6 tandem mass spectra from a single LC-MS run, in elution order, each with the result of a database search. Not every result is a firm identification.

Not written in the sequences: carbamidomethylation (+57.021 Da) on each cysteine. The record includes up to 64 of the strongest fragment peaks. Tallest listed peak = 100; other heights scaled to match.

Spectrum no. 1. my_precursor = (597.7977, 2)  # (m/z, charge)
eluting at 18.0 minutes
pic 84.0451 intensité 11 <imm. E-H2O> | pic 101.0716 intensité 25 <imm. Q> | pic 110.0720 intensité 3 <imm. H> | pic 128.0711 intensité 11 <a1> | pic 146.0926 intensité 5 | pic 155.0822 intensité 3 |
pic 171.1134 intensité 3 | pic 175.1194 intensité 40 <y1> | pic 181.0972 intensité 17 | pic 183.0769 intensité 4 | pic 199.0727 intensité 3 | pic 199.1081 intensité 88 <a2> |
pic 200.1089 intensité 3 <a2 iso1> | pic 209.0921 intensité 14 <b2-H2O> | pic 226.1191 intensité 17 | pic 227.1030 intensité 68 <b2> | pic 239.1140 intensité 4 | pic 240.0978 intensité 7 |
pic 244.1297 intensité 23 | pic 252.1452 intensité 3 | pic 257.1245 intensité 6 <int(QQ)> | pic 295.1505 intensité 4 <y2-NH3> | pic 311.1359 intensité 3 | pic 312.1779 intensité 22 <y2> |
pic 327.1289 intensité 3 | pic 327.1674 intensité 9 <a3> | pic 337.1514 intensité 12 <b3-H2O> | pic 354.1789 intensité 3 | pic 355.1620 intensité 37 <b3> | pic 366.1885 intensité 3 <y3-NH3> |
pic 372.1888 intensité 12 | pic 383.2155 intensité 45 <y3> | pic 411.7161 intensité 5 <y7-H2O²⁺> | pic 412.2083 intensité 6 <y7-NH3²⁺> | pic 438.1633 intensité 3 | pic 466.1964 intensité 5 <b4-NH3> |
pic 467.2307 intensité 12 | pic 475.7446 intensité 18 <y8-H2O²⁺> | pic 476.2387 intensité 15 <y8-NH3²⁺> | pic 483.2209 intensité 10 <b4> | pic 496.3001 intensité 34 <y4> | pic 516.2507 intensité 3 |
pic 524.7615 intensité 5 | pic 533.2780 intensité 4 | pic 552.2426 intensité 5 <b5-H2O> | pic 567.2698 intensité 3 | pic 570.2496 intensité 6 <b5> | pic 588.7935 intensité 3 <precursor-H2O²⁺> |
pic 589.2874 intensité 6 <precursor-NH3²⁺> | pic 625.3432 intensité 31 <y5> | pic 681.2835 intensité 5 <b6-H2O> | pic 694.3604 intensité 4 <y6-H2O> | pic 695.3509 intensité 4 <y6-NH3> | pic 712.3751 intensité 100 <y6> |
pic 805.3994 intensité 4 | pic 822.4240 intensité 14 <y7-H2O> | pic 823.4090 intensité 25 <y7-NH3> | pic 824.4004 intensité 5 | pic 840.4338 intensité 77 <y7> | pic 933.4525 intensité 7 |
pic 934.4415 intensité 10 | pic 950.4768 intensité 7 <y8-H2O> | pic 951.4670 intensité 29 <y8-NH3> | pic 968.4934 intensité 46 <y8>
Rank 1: (+26)-EAQQSEIAHR
Confidence: more likely than not, 75%
Neutral mass: 1193.581 Da

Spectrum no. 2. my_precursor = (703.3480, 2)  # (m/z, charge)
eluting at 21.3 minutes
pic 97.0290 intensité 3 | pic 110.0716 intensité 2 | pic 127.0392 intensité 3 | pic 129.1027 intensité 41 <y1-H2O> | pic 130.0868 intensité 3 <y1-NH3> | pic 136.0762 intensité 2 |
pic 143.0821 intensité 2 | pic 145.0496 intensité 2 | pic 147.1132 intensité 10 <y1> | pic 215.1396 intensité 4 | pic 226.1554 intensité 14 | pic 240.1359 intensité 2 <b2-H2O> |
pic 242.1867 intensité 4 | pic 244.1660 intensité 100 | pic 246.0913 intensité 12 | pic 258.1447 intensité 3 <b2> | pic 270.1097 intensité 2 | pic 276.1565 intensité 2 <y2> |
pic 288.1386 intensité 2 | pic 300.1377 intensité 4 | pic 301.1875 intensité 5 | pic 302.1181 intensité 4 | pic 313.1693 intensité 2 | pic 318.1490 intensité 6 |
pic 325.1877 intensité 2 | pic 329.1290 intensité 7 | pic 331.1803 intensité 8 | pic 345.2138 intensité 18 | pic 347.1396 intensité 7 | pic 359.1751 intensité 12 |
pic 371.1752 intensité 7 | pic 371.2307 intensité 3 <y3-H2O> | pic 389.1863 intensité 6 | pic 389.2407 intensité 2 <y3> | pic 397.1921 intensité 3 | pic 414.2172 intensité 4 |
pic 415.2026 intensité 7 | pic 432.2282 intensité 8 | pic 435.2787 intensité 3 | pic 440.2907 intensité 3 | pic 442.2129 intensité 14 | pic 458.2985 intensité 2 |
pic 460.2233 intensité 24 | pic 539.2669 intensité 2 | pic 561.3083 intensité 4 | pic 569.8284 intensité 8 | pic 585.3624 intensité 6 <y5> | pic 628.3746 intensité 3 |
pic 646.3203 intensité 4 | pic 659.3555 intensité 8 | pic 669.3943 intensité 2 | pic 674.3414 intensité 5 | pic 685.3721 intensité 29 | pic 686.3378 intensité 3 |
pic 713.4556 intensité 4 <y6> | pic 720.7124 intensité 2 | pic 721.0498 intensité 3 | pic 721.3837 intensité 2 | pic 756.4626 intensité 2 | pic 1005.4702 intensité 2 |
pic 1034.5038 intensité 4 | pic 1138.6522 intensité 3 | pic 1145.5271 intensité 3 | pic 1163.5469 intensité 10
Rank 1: KECCDKPVLEK
Confidence: highly likely, 85%
Neutral mass: 1404.681 Da
Peptide ends: one end was not made by the enzyme
Residues whose order the peaks leave open: K1-E2, C3-D5, P7-V8

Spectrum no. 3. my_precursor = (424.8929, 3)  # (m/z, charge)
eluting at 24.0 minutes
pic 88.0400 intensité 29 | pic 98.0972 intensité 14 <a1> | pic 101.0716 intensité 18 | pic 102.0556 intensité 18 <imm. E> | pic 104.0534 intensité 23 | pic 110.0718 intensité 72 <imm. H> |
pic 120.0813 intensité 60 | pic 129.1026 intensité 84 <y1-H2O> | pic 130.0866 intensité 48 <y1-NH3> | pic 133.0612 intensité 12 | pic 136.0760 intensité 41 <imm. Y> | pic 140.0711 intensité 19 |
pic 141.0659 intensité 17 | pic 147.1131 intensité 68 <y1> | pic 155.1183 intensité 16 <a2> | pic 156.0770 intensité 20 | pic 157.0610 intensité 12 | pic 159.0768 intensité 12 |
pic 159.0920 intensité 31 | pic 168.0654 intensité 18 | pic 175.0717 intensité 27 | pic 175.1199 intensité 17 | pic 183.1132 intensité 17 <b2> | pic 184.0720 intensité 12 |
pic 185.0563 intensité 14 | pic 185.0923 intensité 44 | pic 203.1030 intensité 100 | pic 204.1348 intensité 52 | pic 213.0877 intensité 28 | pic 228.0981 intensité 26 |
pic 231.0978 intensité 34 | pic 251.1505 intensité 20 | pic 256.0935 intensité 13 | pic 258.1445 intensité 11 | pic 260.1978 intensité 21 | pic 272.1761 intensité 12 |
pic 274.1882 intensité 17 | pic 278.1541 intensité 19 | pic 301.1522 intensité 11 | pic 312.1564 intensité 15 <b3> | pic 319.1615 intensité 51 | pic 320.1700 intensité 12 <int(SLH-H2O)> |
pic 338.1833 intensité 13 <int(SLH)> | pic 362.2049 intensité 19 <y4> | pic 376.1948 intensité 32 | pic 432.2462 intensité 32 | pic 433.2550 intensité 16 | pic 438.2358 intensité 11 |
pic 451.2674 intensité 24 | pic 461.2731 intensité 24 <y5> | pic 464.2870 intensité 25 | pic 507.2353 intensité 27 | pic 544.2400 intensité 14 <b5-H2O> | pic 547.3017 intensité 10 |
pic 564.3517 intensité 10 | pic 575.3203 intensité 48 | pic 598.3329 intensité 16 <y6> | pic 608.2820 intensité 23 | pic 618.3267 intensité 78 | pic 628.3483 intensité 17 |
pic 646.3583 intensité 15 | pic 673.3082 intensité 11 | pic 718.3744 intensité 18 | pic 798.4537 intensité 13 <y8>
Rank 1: (+26)-VGEYSLHVGGTK
Confidence: more likely than not, 80%
Neutral mass: 1271.657 Da

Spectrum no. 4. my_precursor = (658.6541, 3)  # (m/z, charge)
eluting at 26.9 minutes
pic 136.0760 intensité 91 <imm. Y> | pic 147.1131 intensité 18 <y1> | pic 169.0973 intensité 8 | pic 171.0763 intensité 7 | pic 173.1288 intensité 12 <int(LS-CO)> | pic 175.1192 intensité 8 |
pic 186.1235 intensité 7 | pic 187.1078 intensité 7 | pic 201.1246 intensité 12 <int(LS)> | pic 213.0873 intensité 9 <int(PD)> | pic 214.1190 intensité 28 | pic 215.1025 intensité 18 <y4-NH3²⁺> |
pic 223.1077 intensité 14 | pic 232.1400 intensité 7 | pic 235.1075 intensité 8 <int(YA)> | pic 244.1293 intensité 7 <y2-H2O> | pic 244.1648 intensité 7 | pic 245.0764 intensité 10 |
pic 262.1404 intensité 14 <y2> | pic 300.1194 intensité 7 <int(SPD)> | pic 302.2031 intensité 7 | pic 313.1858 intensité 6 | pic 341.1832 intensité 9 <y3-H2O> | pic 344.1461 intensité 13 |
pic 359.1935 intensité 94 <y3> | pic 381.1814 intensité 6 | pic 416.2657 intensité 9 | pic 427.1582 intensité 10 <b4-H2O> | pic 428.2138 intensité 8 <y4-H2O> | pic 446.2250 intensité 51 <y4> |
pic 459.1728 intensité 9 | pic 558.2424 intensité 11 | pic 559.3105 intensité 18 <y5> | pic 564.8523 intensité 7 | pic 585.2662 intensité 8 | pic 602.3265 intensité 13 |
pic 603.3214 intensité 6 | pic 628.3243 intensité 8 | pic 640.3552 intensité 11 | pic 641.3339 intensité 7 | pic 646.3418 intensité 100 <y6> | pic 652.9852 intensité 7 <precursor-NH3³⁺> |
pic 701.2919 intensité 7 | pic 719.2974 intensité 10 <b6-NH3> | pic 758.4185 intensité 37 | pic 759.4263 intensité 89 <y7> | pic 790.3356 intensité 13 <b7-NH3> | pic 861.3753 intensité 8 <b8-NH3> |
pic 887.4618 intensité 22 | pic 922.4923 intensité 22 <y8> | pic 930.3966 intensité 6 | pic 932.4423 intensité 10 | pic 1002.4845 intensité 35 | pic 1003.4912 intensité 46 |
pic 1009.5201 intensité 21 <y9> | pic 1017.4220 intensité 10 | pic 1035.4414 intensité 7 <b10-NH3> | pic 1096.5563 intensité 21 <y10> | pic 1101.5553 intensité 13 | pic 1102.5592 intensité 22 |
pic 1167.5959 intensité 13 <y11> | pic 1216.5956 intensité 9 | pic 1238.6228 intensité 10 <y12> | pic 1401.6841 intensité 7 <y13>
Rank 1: QSN(deam)NKYAASSYLSLSPDK
Confidence: about even, 45%
Lower-ranked matches: QSNN(deam)KYAASSYLSLSPDK [about even, 40%]
Neutral mass: 1972.940 Da

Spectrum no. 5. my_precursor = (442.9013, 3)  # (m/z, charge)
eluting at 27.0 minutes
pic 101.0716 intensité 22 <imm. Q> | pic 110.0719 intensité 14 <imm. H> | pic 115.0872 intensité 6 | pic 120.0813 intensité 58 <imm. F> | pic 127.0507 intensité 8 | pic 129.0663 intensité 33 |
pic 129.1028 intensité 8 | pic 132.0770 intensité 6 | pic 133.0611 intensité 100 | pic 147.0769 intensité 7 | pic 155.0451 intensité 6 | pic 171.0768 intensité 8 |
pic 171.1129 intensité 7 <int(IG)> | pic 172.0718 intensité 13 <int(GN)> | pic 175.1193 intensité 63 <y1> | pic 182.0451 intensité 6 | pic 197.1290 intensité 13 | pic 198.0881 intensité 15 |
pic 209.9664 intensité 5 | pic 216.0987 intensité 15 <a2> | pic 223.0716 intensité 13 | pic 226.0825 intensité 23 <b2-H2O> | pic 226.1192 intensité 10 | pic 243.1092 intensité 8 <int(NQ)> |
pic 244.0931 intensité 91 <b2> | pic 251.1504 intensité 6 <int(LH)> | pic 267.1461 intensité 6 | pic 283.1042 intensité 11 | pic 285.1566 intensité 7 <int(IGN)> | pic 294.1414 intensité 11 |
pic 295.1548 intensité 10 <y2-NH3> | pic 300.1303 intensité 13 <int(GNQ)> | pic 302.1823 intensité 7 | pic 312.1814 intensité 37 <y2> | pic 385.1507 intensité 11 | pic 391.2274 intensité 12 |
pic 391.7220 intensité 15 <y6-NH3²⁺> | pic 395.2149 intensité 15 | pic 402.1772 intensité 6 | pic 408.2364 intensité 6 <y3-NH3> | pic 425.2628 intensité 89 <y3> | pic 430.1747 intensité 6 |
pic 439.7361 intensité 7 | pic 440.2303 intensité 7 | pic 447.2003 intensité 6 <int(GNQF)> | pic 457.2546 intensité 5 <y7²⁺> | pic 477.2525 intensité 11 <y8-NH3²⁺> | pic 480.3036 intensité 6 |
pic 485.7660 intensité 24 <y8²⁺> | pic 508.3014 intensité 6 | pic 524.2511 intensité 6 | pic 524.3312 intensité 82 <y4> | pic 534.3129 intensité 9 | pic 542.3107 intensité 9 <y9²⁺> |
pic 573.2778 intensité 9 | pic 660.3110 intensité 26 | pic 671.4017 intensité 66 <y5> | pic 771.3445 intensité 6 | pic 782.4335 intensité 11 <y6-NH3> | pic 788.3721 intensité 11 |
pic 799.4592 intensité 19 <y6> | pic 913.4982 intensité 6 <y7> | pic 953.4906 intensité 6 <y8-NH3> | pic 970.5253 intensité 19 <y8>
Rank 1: N(deam)QIGNQFVLHR
Confidence: more likely than not, 75%
Lower-ranked matches: NQ(deam)IGNQFVLHR [less likely, 20%]
Neutral mass: 1325.682 Da

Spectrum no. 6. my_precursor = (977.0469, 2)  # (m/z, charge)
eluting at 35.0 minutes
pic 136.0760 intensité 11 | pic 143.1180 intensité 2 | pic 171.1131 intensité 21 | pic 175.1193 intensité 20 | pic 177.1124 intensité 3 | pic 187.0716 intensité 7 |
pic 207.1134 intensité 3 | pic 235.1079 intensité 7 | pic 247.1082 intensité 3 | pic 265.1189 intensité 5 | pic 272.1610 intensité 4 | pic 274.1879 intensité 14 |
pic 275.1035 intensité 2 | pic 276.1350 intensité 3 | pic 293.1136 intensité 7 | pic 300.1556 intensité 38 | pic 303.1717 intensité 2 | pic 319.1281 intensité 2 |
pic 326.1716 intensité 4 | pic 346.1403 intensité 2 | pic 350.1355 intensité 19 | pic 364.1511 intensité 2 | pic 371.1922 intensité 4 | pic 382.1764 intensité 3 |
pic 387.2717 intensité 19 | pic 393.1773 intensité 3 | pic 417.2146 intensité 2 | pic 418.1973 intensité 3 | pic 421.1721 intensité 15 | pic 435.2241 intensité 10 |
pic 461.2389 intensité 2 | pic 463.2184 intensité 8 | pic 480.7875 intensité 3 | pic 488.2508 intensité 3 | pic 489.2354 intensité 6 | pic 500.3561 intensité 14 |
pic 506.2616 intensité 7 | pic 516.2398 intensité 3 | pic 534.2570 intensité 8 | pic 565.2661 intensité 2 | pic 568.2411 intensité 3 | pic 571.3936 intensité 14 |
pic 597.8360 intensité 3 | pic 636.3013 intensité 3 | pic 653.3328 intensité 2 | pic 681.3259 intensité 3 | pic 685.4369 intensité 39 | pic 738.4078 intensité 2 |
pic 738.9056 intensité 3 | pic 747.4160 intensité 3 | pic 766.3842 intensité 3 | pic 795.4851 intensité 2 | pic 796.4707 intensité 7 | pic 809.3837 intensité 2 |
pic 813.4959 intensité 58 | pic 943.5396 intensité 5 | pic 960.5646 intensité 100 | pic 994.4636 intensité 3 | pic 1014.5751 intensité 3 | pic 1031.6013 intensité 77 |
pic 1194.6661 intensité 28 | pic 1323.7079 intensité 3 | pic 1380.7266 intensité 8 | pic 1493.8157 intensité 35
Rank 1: not identified
Neutral mass: 1952.079 Da

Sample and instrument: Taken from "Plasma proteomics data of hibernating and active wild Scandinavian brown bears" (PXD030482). Material from Ursus arctos arctos was analysed. Enzymatic digestion was performed using trypsin. Instrument: Q Exactive HF; fragmentation: HCD.